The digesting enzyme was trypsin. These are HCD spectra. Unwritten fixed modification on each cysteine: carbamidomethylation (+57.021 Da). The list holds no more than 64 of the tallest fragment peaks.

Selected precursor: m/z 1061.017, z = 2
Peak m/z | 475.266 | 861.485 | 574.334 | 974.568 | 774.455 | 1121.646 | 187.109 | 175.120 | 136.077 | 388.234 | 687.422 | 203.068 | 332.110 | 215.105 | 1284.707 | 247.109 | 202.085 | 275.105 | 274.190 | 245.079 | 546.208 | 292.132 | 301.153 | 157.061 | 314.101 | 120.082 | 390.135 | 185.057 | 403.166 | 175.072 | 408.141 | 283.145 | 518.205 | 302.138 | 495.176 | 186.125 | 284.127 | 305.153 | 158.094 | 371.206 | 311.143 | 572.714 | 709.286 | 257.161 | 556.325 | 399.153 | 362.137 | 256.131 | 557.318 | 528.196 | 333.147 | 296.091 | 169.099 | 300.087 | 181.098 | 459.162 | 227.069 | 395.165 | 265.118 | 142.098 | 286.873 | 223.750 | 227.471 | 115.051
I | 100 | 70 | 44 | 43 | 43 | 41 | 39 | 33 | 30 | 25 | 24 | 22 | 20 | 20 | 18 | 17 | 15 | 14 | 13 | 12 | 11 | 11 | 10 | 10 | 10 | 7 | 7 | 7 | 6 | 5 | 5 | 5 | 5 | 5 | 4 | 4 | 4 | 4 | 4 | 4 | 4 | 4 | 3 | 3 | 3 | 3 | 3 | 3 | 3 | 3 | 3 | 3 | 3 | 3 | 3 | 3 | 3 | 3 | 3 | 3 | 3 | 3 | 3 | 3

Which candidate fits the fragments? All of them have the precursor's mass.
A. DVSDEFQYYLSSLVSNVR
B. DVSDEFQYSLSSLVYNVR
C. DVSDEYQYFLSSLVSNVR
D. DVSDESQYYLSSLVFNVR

Option C.

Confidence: 0.99
Ions assigned:
ion	m/z
Imm-F	120.082
Imm-Y	136.077
int. SS-H2O	157.061
y1-NH3	158.094
int. SS	175.072
y1	175.120
int. SD-H2O	185.057
a2	187.109
int. SN	202.085
int. SD	203.068
b2	215.105
int. DE-H2O	227.069
int. DE	245.079
y2-NH3	257.161
y2	274.190
int. YF-CO	283.145
b3-H2O	284.127
int. YQ	292.132
int. VSN	301.153
b3	302.138
int. YF	311.143
int. SDE-H2O	314.101
int. SDE	332.110
y3-NH3	371.206
y3	388.234
int. DEY-H2O	390.135
b4-H2O	399.153
int. DEY	408.141
y4	475.266
int. SDEY	495.176
b5-H2O	528.196
b5	546.208
y5-H2O	556.325
y5	574.334
y6	687.422
y7	774.455
y8	861.485
y9	974.568
y10	1121.646
y11	1284.707